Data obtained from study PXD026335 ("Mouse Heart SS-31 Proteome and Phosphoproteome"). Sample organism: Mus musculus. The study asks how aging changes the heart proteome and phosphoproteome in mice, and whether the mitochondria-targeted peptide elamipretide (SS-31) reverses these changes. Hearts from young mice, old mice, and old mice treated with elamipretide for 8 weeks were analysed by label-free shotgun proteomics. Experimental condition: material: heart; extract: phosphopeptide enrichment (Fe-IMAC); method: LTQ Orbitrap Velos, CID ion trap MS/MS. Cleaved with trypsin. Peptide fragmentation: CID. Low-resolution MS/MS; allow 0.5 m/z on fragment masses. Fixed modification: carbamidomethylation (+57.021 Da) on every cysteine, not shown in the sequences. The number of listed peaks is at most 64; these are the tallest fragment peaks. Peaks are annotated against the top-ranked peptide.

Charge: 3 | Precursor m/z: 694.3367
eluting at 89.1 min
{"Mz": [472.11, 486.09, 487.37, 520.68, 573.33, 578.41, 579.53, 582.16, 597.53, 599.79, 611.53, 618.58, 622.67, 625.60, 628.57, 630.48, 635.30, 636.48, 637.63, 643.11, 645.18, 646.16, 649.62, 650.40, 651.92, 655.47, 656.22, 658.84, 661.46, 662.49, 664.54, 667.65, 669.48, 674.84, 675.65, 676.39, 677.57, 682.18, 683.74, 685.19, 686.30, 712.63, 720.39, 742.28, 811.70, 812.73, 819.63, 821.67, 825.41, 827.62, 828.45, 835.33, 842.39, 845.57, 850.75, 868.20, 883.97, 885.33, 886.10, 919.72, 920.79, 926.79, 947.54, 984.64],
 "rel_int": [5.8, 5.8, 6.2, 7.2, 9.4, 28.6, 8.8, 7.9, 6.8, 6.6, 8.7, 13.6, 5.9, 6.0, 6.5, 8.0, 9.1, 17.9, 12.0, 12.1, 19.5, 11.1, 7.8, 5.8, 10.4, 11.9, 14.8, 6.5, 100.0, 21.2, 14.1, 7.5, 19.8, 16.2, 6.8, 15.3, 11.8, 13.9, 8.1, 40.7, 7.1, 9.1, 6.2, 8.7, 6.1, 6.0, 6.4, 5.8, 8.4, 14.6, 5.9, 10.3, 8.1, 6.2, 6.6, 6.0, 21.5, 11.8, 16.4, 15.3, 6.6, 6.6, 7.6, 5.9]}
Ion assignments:
578.41	b10(2+)
636.48	b12-H3PO4(2+)
661.46	precursor-H3PO4(3+)
685.19	b12(2+)
712.63	y7
827.62	y8
828.45	y8+i
883.97	b16(2+)
919.72	b17(2+)
984.64	y18(2+)
Sequence: IGACRIS(+79.97)MADVDLNVAAPK [near certain, 99%]
PTMs: phosphorylation on S7 | Molecular formula: C84H146N25O30PS2 | Theoretical neutral mass: 2079.9846 Da | Mass error: +1.7 ppm | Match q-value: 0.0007 | Stretches of unproven order: G2-D10, L13-A16, P18-K19